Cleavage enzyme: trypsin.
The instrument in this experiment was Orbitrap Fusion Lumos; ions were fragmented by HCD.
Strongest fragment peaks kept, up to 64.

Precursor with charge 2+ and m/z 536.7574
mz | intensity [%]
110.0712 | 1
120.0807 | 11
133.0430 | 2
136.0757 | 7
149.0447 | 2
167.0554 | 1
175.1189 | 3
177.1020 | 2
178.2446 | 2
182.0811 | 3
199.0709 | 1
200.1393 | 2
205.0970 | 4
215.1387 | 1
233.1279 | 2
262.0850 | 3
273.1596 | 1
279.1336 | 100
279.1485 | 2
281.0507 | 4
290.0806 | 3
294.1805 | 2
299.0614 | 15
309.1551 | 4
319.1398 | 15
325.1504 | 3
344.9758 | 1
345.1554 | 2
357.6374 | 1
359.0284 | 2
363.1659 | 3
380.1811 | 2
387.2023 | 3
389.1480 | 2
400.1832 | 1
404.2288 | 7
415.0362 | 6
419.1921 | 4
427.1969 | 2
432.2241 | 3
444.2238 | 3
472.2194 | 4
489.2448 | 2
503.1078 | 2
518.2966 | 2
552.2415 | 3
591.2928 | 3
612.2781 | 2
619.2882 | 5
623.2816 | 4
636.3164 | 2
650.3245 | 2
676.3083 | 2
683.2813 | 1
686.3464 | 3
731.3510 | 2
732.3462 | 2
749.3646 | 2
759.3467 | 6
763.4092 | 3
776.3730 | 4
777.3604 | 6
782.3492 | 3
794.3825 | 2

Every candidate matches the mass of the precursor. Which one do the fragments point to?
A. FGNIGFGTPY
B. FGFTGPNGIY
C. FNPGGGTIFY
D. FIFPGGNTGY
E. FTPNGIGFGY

FGNIGFGTPY, candidate A.

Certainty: 99%
Annotation: [(182.0811, "y1"), (279.1336, "y2"), (380.1811, "y3"), (205.0970, "b2"), (319.1398, "b3"), (432.2241, "b4"), (489.2448, "b5"), (636.3164, "b6"), (794.3825, "b8"), (419.1921, "y4-H2O"), (623.2816, "y6-H2O"), (472.2194, "b5-NH3"), (619.2882, "b6-NH3"), (676.3083, "b7-NH3"), (776.3730, "b8-H2O"), (777.3604, "b8-NH3"), (177.1020, "a2"), (404.2288, "a4"), (363.1659, "int(GFGT)"), (120.0807, "imm(F)"), (136.0757, "imm(Y)")]